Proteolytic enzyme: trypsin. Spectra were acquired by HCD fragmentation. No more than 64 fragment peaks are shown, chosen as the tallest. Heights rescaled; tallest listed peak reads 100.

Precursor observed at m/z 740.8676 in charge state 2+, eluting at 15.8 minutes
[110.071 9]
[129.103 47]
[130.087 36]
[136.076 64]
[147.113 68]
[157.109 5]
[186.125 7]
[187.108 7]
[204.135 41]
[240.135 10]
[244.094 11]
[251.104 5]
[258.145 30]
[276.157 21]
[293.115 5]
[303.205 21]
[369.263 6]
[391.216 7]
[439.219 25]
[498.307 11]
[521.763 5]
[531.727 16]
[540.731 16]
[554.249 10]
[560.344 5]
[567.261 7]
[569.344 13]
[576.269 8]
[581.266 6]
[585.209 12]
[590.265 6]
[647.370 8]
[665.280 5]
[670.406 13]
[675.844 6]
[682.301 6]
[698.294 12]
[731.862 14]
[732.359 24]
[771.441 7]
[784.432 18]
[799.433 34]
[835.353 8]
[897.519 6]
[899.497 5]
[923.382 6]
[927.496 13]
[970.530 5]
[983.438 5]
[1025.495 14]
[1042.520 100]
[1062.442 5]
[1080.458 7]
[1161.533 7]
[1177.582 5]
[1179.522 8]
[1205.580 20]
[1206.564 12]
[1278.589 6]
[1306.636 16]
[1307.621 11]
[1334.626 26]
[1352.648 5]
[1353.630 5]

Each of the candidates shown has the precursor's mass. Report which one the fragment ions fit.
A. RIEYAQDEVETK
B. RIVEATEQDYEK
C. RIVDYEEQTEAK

B, which is RIVEATEQDYEK. Matched b and y fragment ions: 2 for A, 15 for B and 3 for C.

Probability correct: 99%
Peak assignments: 1042.52 -> b9, 147.11 -> y1, 136.08 -> imm(Y), 129.10 -> y1-H2O, 130.09 -> y1-NH3, 799.43 -> b7, 258.15 -> y2-H2O, 1334.63 -> b11, 439.22 -> y3, 732.36 -> p-NH3^2+, 276.16 -> y2, 1205.58 -> b10, 1306.64 -> y11-H2O, 1025.50 -> b9-NH3, 731.86 -> p-H2O^2+, 927.50 -> b8, 569.34 -> b5, 1307.62 -> y11-NH3, 498.31 -> b4, 244.09 -> int QD, 554.25 -> y4, 391.22 -> b7-H2O^2+, 771.44 -> a7, 682.30 -> y5, 369.26 -> b3, 521.76 -> b9^2+, 1177.58 -> a10, 293.12 -> int YE, 983.44 -> y8, 665.28 -> y5-NH3, 899.50 -> a8